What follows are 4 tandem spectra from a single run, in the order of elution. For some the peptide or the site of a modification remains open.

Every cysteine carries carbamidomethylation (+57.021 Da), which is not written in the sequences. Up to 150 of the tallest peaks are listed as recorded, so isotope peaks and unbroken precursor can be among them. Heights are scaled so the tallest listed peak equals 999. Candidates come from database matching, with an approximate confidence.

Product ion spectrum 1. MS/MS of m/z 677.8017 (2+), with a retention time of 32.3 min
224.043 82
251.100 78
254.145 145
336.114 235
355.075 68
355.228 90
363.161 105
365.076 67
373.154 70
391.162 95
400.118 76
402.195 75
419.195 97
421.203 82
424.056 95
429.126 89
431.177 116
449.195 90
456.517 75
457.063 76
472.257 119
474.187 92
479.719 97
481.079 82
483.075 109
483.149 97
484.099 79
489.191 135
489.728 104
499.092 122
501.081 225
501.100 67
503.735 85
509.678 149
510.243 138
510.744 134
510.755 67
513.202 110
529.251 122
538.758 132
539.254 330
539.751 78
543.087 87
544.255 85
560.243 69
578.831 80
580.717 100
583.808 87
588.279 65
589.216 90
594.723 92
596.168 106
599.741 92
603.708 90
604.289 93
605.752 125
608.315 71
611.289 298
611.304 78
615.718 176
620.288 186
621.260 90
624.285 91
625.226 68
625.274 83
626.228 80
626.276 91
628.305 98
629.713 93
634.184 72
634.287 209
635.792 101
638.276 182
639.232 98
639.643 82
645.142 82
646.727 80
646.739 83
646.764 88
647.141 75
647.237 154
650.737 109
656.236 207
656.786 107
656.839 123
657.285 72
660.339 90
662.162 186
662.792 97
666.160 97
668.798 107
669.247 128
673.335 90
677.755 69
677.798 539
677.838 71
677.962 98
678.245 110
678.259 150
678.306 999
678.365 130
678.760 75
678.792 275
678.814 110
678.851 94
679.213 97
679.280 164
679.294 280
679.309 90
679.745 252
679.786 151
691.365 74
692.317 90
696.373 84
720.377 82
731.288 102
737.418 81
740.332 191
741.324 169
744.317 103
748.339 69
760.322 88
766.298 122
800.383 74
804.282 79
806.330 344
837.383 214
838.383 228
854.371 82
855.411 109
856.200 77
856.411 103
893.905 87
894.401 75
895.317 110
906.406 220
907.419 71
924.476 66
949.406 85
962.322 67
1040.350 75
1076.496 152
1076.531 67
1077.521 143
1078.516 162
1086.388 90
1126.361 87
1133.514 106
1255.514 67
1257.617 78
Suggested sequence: DYGVT(-h2o)PEYICR, uncertain, 40%
Explained peaks:
* 677.798 = p++
* 611.289 = y4
* 336.114 = b3
* 838.383 = y6 isotope
* 837.383 = y6
* 740.332 = y5
* 620.288 = y10++
* 510.243 = y8++
* 510.744 = y8++ isotope
* 538.758 = y9++
* 668.798 = p-H2O++
* 744.317 = b7
* 419.195 = y6++
* 251.100 = a2

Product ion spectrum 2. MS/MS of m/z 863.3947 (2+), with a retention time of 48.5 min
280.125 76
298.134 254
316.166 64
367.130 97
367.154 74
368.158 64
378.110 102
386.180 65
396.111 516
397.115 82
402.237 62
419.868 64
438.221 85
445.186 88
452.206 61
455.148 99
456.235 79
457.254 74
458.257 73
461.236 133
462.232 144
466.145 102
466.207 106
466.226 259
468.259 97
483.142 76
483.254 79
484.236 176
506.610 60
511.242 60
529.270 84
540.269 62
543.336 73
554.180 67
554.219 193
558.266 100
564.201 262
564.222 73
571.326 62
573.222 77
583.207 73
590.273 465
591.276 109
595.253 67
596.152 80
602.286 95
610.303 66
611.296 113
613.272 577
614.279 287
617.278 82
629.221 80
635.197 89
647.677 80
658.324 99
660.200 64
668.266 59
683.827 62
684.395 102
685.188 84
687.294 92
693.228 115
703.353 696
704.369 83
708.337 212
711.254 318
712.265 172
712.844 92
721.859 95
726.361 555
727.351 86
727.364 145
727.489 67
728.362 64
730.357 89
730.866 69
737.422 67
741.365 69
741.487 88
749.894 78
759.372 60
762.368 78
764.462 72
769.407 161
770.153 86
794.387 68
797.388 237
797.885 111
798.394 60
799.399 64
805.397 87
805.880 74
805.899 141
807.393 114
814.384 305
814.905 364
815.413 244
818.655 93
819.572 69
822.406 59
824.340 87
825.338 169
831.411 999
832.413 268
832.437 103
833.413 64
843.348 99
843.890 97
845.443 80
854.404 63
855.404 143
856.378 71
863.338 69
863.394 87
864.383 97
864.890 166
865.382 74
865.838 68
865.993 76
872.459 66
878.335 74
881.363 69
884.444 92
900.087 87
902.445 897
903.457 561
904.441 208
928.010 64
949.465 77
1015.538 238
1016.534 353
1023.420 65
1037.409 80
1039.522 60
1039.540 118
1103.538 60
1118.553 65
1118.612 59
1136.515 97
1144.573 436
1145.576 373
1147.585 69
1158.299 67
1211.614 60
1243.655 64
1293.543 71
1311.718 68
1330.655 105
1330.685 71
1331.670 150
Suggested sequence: S(ph)VESVELAQLEENAK, secure, 98%
Mods: phosphorylation on S1
Calculated monoisotopic mass: 1724.7870 Da
Residues the ladder does not order: S1-V2, E12-K15
Explained peaks:
* 831.411 = y7
* 902.445 = y8
* 703.353 = y6
* 613.272 = b6-H3PO4
* 726.361 = b7-H3PO4
* 396.111 = b3
* 590.273 = y5
* 1144.573 = y10
* 1145.576 = y10 isotope
* 711.254 = b6
* 814.384 = y7-NH3
* 614.279 = b6-H3PO4 isotope
* 832.413 = y7 isotope
* 564.201 = b5-H2O
* 298.134 = b3-H3PO4
* 1015.538 = y9
* 797.388 = b8-H3PO4
* 484.236 = b5-H3PO4
* 727.364 = b7-H3PO4 isotope
* 461.236 = y4
* 591.276 = y5 isotope
* 378.110 = b3-H2O
* 455.148 = a4
* 1136.515 = b10
* 721.859 = y13-NH3++
* 884.444 = y8-H2O
* 730.357 = y13++
* 445.186 = internal ESVE
* 824.340 = b7
* 863.394 = p++
* 397.115 = b3 isotope
* 483.142 = b4
* 1330.685 = y12
* 1023.420 = b9
* 728.362 = b7-H3PO4 2nd isotope
* 833.413 = y7 2nd isotope
* 1243.655 = y11
* 854.404 = p-H2O++
* 798.394 = b8-H3PO4 isotope

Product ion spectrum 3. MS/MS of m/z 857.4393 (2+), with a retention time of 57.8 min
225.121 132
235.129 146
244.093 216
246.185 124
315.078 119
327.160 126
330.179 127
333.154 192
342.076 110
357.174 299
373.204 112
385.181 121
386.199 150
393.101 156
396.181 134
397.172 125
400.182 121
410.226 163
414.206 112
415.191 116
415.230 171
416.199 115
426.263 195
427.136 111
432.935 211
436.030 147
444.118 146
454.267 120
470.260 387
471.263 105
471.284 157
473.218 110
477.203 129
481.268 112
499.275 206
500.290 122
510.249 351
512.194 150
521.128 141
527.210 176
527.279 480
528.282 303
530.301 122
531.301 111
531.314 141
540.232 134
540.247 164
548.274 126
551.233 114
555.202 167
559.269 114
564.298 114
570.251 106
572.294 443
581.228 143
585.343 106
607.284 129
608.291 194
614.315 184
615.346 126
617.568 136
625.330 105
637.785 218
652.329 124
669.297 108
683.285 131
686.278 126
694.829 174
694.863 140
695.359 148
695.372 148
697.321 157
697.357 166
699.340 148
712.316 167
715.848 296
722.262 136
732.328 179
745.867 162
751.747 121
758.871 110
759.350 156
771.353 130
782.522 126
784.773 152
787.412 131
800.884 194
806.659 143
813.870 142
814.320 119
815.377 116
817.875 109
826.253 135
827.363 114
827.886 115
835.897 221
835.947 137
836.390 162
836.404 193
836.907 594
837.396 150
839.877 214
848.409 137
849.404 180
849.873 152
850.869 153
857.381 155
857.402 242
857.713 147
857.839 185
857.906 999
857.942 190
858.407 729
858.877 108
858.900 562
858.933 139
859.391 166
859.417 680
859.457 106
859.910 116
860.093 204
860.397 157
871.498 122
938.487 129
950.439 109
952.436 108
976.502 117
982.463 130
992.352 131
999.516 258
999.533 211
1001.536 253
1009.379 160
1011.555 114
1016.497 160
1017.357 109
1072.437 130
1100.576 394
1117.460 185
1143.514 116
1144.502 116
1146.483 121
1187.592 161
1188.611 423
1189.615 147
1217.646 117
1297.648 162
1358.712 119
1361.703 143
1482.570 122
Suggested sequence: NELGISTPEELGLDKV, probable, 85%
Mods: none
Calculated monoisotopic mass: 1712.8832 Da
Specificity: one end was not made by the enzyme
Residues the ladder does not order: N1-E2, G4-I5, P8-L11, G12-D14, K15-V16
Explained peaks:
* 527.279 = b5
* 1100.576 = y10
* 510.249 = b5-NH3
* 528.282 = b5 isotope
* 357.174 = b3
* 244.093 = b2
* 999.533 = y9
* 614.315 = b6
* 697.357 = b7-H2O
* 1187.592 = y11
* 531.314 = y5
* 396.181 = b4-H2O
* 397.172 = b4-NH3
* 246.185 = y2

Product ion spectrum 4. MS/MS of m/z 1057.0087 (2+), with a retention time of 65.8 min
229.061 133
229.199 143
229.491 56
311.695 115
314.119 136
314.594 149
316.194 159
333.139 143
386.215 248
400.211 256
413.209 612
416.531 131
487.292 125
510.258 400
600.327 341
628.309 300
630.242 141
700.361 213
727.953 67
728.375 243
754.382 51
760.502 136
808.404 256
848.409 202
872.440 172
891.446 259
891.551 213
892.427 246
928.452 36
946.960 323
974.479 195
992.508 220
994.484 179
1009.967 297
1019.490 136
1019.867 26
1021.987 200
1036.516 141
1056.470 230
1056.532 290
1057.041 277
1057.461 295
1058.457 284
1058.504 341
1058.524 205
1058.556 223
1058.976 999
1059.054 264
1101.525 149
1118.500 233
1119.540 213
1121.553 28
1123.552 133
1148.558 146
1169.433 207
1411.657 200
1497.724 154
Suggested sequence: AGGAGVPAFYTPTGYGTLVQEG, favoured, 75%
Explained peaks:
* 413.209 = b6
* 510.258 = b7
* 891.446 = b10
* 728.375 = b9
* 848.409 = y8-H2O
* 974.479 = b11-H2O
* 333.139 = y3
* 1121.553 = y11

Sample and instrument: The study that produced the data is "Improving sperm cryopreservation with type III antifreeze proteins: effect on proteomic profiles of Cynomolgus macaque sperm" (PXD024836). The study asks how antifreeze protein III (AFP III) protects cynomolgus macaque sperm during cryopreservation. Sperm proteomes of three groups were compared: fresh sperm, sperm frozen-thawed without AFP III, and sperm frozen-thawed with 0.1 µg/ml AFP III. The sample: organism: Macaca fascicularis; material: sperm. Cleaved with trypsin. The peptides were measured on timsTOF Pro.